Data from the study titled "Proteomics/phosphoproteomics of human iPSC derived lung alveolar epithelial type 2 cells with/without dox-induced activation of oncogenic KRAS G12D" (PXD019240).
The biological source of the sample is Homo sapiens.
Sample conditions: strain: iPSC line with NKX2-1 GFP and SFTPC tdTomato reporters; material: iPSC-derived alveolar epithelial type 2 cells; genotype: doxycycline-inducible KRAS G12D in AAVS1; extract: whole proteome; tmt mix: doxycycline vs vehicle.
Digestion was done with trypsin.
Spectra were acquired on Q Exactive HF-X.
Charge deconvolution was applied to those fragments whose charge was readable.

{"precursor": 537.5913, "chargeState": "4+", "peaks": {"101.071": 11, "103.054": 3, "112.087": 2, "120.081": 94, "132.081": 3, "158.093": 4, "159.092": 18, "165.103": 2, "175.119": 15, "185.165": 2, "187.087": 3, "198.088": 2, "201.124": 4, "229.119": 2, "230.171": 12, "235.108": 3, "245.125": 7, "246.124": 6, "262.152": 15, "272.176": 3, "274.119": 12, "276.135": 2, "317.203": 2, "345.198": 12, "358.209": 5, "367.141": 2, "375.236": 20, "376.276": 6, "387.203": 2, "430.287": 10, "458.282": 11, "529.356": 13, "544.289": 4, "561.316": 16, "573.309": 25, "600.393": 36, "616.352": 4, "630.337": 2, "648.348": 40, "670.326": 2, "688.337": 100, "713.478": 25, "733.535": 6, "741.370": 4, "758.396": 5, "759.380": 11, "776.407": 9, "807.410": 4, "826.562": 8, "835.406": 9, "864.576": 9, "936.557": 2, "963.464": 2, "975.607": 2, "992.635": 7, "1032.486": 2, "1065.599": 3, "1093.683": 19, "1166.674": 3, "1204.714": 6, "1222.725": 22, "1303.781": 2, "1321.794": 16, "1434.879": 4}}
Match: [TMT6plex]-SLVALLVETQMK[TMT6plex]K[TMT6plex]
How sure: almost certain, 99%
Theoretical neutral mass: 2146.3368 Da | Mass error: -0.3 ppm | Cleavages seen: 12 of 12 | Neutral mass: 2146.336 Da | Stretches of unproven order: none
Ion assignments: 376.276 = y1 | 733.535 = y2 | 864.576 = y3 | 992.635 = y4 | 1093.683 = y5 | 1222.725 = y6 | 1321.794 = y7 | 1434.879 = y8 | 317.203 = b1 | 430.287 = b2 | 529.356 = b3 | 600.393 = b4 | 713.478 = b5 | 826.562 = b6 | 975.607 = y4-17 | 1204.714 = y6-18 | 1303.781 = y7-18 | 101.071 = imm. Q | 230.171 = cleaved tag